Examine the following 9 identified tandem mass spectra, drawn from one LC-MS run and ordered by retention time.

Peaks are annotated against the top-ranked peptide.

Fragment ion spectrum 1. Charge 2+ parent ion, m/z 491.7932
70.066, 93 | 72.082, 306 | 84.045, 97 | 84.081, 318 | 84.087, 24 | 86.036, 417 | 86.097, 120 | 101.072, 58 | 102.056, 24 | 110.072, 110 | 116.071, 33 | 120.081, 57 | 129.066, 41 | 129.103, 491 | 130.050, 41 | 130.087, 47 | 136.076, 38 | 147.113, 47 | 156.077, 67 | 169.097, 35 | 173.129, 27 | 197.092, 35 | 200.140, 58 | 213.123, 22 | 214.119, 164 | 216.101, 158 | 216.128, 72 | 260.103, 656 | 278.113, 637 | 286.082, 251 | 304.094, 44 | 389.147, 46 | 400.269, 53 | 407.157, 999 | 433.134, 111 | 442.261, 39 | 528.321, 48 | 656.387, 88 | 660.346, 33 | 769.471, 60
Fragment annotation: 70.07 imm P; 72.08 imm V; 84.05 imm Q-NH3; 84.08 imm K-NH3; 86.10 imm L/I; 101.07 imm Q; 129.10 y1-H2O; 130.09 y1-NH3; 147.11 y1; 197.09 b2-NH3; 214.12 b2; 400.27 y3; 442.26 y7++; 528.32 y4; 656.39 y5; 769.47 y6
Candidate sequences:
#1 VNIQQPRK (confidence 99%)
Molecular formula: C42H75N15O12
Theoretical neutral mass: 981.5720 Da
Error: -0.1 ppm
Matched intensity: 34%

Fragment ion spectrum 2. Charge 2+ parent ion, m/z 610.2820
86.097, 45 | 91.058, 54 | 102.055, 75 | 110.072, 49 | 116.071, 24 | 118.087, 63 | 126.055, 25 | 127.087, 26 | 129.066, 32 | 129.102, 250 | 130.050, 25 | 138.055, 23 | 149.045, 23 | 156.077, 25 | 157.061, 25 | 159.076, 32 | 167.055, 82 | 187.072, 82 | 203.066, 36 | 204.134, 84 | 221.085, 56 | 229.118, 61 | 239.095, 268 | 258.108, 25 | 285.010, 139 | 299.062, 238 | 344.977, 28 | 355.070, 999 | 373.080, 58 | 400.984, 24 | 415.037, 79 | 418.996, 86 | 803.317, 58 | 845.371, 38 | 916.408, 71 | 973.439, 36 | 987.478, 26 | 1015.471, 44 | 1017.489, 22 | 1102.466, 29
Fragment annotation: 102.06 imm E; 118.09 y1; 203.07 b2; 229.12 y2-H2O; 845.37 b8; 916.41 b9; 973.44 b10; 1017.49 y10; 1102.47 b11
Candidate sequences:
#1 SDGTARQEAGEV (confidence 90%)
Molecular formula: C47H78N16O22
Theoretical neutral mass: 1218.5477 Da
Error: +1.5 ppm
Matched intensity: 12%

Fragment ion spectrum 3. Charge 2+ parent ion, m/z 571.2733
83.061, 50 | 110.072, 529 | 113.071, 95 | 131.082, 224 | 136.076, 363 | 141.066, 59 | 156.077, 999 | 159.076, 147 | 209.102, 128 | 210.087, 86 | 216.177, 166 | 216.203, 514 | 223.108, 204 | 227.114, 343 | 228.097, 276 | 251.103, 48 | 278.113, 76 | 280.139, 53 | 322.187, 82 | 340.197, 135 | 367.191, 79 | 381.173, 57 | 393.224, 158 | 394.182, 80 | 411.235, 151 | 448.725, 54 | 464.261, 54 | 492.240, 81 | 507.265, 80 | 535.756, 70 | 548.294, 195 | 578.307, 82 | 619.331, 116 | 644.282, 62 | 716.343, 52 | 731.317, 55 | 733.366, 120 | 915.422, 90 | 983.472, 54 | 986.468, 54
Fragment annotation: 110.07 imm H; 131.08 a2; 136.08 imm Y; 141.07 b2-H2O; 156.08 y1; 159.08 b2; 209.10 y2-H2O; 223.11 SY-CO internal; 227.11 y2; 228.10 b3-H2O; 251.10 SY internal; 278.11 YN internal; 280.14 AHA internal; 322.19 y3-H2O; 340.20 y3; 367.19 y7++; 393.22 y4-H2O; 394.18 NAHA internal; 411.24 y4; 448.73 y8++; 492.24 y9++; 535.76 y10++; 548.29 y5; 619.33 y6; 716.34 y7-NH3; 731.32 b7; 733.37 y7; 915.42 b9; 983.47 y9; 986.47 b10
Candidate sequences:
#1 ASSYNAHAIAH (confidence 99%)
Molecular formula: C49H72N16O16
Theoretical neutral mass: 1140.5312 Da
Error: +0.7 ppm
Matched intensity: 80%

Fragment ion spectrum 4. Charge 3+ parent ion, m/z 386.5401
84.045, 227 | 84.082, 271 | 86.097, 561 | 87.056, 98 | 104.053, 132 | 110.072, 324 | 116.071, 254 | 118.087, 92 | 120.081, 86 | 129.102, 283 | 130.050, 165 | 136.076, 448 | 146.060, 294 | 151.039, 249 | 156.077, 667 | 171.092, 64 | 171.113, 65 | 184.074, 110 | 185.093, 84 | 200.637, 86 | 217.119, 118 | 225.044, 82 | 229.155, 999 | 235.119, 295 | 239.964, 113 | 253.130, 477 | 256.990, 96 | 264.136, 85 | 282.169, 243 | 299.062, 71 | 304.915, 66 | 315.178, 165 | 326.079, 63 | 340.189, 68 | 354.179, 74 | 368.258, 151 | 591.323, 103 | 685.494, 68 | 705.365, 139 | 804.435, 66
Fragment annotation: 86.10 imm L/I; 87.06 imm N; 110.07 imm H; 136.08 imm Y; 156.08 y1; 235.12 y2-H2O; 253.13 y2; 315.18 b3; 354.18 y3; 591.32 b5; 705.37 b6; 804.44 b7
Candidate sequences:
#1 TGRIYNVTPH (confidence 99%)
Molecular formula: C51H80N16O15
Theoretical neutral mass: 1156.5989 Da
Error: -0.4 ppm
Matched intensity: 42%

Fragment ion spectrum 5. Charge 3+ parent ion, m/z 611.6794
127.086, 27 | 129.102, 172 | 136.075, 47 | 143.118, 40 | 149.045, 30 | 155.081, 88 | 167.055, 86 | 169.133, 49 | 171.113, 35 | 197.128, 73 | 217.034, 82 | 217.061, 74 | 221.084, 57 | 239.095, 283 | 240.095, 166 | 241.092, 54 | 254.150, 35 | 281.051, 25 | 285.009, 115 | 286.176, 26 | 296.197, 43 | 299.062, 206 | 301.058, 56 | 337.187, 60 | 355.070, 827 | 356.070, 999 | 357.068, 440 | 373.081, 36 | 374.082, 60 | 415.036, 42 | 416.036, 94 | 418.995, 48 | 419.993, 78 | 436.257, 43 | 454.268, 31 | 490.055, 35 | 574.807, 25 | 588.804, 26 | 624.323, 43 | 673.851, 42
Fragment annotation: 127.09 a2; 155.08 b2; 171.11 y2-H2O; 254.15 b3; 337.19 b4-H2O; 436.26 b5-H2O; 454.27 b5; 588.80 b11++; 624.32 b12++; 673.85 b13++
Candidate sequences:
#1 PGVTVKDVDQHAVVKAVA (confidence 90%)
Molecular formula: C81H137N23O25
Theoretical neutral mass: 1832.0156 Da
Error: +0.4 ppm
Matched intensity: 9%

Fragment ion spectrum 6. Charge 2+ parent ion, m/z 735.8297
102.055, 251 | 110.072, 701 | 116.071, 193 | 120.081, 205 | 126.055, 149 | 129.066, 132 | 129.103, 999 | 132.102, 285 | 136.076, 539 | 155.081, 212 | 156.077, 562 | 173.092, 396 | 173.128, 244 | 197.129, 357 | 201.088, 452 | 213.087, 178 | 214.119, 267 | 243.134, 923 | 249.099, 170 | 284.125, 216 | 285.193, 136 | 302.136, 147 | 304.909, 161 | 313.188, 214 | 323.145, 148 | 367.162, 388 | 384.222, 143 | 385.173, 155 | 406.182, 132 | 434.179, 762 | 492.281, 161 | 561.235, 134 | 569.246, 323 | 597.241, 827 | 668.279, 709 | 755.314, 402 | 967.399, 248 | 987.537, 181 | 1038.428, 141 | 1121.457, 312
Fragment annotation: 102.06 imm E; 110.07 imm H; 132.10 y1; 136.08 imm Y; 155.08 AT-H2O internal; 173.09 AT internal; 201.09 AE internal; 213.09 PD internal; 243.13 y2-H2O; 249.10 b2; 284.13 PDA internal; 302.14 TAE internal; 323.15 HGQ internal; 385.17 PDAT internal; 406.18 a4; 434.18 b4; 561.24 b11-H2O++; 569.25 a5; 597.24 b5; 668.28 b6; 755.31 b7; 967.40 b9; 1038.43 b10; 1121.46 b11-H2O
Candidate sequences:
#1 (pyro)-QHGQYASPDATAEI (confidence 99%)
Molecular formula: C63H91N17O24
Theoretical neutral mass: 1469.6423 Da
Error: +1.7 ppm
Matched intensity: 66%

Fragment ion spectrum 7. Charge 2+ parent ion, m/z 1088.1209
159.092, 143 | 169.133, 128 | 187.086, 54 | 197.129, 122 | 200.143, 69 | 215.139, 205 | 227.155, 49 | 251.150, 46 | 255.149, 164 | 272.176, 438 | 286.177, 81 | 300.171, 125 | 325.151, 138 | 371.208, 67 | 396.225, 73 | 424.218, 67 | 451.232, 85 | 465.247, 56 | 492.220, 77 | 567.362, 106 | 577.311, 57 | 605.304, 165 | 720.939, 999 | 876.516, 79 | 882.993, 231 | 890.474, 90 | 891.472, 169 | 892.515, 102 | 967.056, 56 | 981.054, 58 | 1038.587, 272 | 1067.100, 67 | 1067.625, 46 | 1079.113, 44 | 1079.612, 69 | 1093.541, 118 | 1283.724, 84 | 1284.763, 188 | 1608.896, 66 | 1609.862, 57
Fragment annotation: 197.13 y2-H2O; 215.14 y2; 325.15 b3; 396.23 a4; 424.22 b4; 567.36 y5; 720.94 y13++; 876.52 y16++; 882.99 b16++; 891.47 b8; 892.52 y8; 981.05 b18++; 1079.11 prec-H2O++; 1079.61 prec-NH3++; 1283.72 b12; 1284.76 y12; 1608.90 b15
Candidate sequences:
#1 (pyro)-QVNVPVDRPVPVPVERPVPV (confidence 90%)
Molecular formula: C100H163N27O27
Theoretical neutral mass: 2174.2212 Da
Error: +2.8 ppm
Matched intensity: 53%

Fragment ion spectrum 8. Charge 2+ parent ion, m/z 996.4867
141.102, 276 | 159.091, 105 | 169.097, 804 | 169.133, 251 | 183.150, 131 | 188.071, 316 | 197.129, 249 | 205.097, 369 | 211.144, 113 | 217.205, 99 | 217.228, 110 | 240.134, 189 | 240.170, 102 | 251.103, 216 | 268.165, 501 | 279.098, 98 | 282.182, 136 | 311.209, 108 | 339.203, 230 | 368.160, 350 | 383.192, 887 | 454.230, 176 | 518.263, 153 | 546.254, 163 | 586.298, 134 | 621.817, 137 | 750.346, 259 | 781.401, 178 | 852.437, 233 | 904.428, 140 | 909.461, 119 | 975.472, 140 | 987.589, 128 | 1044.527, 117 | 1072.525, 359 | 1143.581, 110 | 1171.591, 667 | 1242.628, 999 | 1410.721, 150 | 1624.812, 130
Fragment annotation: 141.10 a2; 159.09 imm W; 169.10 b2; 169.13 PV-CO internal; 197.13 PV internal; 205.10 y1; 240.13 APA internal; 240.17 a3; 251.10 DY-CO internal; 268.17 b3; 279.10 DY internal; 311.21 a4; 339.20 b4; 368.16 y2; 383.19 PAVD internal; 546.25 PAVDY internal; 586.30 b12++; 621.82 b13++; 750.35 y6; 781.40 b8; 852.44 b9; 909.46 b10; 1044.53 a11; 1072.53 b11; 1171.59 b12; 1242.63 b13; 1410.72 b15; 1624.81 b17
Candidate sequences:
#1 APVATGFHAGYVAPAVDYW (confidence 99%)
Molecular formula: C96H130N22O25
Theoretical neutral mass: 1990.9577 Da
Error: +0.6 ppm
Matched intensity: 83%

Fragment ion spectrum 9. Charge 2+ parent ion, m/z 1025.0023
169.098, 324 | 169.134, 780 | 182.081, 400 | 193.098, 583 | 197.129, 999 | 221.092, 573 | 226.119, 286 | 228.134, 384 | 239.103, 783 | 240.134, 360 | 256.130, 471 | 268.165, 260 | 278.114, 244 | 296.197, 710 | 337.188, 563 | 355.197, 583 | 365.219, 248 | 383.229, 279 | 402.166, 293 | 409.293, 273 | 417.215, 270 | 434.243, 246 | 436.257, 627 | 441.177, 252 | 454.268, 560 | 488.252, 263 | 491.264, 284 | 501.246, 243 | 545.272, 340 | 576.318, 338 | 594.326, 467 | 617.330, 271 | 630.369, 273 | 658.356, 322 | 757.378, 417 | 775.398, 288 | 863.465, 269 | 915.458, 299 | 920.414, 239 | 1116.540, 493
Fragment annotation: 169.10 AP internal; 169.13 PV-CO internal; 182.08 y1; 197.13 PV internal; 221.09 y2-H2O; 228.13 a3; 239.10 y2; 256.13 b3; 268.17 APV internal; 278.11 GYG internal; 296.20 PVV internal; 337.19 b4-H2O; 355.20 b4; 383.23 PVVS internal; 402.17 y3; 417.22 PVYG internal; 436.26 b5-H2O; 441.18 y4-H2O; 454.27 b5; 488.25 PVYGA internal; 545.27 PVYGAG internal; 594.33 b7-H2O; 617.33 PVVSAY internal; 775.40 b8; 915.46 b10-H2O; 920.41 y9; 1116.54 y11
Candidate sequences:
#1 SAPVVSAYSAPVYGAGLGYGY (confidence 90%)
Molecular formula: C96H137N21O29
Theoretical neutral mass: 2047.9891 Da
Error: +0.5 ppm
Matched intensity: 74%

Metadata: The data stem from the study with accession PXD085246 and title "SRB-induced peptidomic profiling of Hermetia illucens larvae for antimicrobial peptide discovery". Sample species: Hermetia illucens. Conditions of this sample: material: whole larvae; time: fifth-instar larvae, 24 h after challenge; treatment: untreated control; extract: 8 M urea lysate, ultrafiltration filtrate (peptides). The experiment did not involve protease digestion of the sample. Data were collected with HCD fragmentation on Q Exactive HF-X.